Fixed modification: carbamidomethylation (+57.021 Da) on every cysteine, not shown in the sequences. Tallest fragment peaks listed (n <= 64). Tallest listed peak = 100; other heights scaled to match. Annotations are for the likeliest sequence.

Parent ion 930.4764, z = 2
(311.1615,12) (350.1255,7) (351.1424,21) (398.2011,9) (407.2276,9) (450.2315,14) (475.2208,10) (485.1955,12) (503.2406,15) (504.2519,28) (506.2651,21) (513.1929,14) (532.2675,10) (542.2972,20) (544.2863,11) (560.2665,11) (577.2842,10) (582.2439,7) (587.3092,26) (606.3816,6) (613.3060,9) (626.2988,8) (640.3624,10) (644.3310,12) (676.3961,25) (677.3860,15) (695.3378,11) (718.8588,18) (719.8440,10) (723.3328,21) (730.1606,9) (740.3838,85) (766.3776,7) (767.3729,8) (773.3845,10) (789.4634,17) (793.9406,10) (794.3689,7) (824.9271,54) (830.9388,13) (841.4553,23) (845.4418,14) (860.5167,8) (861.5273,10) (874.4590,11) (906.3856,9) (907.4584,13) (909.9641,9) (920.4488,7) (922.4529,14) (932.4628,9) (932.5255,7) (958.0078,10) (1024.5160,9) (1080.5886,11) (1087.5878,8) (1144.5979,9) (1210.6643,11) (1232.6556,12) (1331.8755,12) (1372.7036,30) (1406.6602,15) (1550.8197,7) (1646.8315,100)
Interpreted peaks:
- 407.2276: b_4-NH3+
- 544.2863: y_9++
- 587.3092: b_5+
- 626.2988: y_5-NH3+
- 718.8588: y_12++
- 723.3328: internal PIYEGY
- 740.3838: y_6+
- 766.3776: y_13-H2O++
- 773.3845: b_7+
- 1080.5886: y_10-CH4SO+
- 1087.5878: y_9+
- 1144.5979: y_10+
- 1372.7036: y_12-CH4SO+
- 1646.8315: y_14+
Candidate sequences:
1. NVPIYEGYALPHAIM(ox)R: very low, 35%
2. NVPIYEGYALP(ox)HAIMR: very low, 15%
3. anything else: low, 50%
Precursor neutral mass: 1858.938 Da

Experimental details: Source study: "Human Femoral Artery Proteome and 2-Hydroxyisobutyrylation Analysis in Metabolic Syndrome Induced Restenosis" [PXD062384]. Source organism: Homo sapiens. Proteolysis: trypsin. What were the spectra measured on? timsTOF Pro. Fragments with a clear isotope pattern were recalculated as singly charged ions.